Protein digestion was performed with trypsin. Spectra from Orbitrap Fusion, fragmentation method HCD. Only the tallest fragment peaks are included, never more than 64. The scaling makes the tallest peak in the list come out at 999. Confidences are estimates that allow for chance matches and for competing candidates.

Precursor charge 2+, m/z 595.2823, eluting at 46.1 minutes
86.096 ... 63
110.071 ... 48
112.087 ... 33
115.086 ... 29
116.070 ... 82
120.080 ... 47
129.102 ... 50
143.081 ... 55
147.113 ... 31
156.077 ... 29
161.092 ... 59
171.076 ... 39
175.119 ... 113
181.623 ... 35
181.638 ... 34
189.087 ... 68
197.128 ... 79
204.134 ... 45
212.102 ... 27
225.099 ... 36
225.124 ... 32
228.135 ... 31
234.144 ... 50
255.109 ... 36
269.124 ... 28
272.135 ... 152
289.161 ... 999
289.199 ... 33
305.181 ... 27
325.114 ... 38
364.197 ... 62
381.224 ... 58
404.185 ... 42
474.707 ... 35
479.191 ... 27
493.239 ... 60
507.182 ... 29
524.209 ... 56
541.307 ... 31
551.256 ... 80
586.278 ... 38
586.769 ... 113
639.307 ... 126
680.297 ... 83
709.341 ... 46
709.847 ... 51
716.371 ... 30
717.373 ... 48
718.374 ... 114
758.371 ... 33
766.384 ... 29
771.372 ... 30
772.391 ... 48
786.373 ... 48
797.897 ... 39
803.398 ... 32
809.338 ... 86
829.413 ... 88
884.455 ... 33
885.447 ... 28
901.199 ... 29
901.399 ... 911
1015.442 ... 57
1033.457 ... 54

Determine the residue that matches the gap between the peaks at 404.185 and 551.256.
The step is 147.071; phenylalanine (F) has residue mass 147.068 and matches it.

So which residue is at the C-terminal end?
It is arginine (R).

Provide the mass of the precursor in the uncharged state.
Take the m/z, subtract 1.00728, multiply what remains by 2, and you get 1188.550 Da.

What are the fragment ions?
289.161: y2
901.399: b7
272.135: y2-NH3
639.307: b5
175.119: y1
586.769: p-NH3 2+
809.338: y6
680.297: y5
551.256: y4
197.128: a2
86.096: immonium L/I
364.197: b3-NH3
493.239: b4-NH3
381.224: b3
1015.442: b8
786.373: b6
120.080: immonium F
404.185: y3
586.278: p-H2O 2+
474.707: y7-NH3 2+
112.087: immonium R-NH3
225.124: b2

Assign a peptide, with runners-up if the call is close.
- (pyro)-QLREEFDNR 99%

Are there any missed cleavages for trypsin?
The sequence shows 1: after R3.

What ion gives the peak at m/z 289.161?
The ion observed at m/z 289.161 is y2. It represents the last 2 residues (NR), charge 1+.

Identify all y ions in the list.
y1, y2, y3, y4, y5 and y6.

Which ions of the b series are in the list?
b2, b3, b5, b6, b7 and b8.